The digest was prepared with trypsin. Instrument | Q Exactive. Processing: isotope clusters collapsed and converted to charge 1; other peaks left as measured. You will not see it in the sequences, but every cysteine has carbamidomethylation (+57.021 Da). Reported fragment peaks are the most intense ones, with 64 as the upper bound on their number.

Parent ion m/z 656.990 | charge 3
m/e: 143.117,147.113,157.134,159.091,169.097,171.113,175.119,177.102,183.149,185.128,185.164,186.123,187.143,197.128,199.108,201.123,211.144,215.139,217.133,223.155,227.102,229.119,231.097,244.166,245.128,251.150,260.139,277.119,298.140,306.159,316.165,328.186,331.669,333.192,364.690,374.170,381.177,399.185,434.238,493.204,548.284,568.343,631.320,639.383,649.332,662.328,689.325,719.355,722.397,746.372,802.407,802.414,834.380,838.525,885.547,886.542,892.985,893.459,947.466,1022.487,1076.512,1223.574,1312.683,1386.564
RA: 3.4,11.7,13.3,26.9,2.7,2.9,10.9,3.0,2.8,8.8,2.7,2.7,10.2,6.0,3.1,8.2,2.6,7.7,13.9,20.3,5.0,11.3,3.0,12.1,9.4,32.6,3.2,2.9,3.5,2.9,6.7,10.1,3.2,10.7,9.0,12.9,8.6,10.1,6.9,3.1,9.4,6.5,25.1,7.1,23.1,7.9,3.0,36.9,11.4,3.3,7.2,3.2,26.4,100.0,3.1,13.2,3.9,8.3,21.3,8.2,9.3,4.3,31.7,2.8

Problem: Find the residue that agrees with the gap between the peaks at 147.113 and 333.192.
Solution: gap=186.079; residue=tryptophan (W); residue mass=186.079

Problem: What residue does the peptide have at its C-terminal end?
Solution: Residue: lysine (K).

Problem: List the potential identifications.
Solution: HIPAETPFELDGPMTWK
Confidence: 99%

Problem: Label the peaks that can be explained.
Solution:
- 147.113: y1+
- 159.091: W immonium
- 169.097: int PA
- 171.113: int TP-CO
- 183.149: int IP-CO
- 199.108: int TP
- 201.123: int LD-CO
- 211.144: int IP
- 217.133: int PF-CO
- 223.155: a2+
- 229.119: int LD
- 231.097: int ET
- 245.128: int PF
- 251.150: b2+
- 277.119: int FE
- 298.140: int PAE
- 316.165: y2-NH3+
- 331.669: y5++
- 333.192: y2+
- 364.690: b7-H2O++
- 374.170: int PFE
- 399.185: int PAET
- 434.238: y3+
- 548.284: b5+
- 631.320: b6-H2O+
- 649.332: b6+
- 662.328: y5+
- 719.355: y6+
- 746.372: b7+
- 834.380: y7+
- 893.459: b8+
- 947.466: y8+
- 1022.487: b9+
- 1076.512: y9+
- 1223.574: y10+

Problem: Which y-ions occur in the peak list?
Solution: y1, y2, y3, y5, y6, y7, y8, y9 and y10.

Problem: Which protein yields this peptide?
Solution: Mediator of RNA polymerase II transcription subunit 13 (let-19, Q93442), residues 1793 to 1809.

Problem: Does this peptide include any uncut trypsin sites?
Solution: Zero missed sites.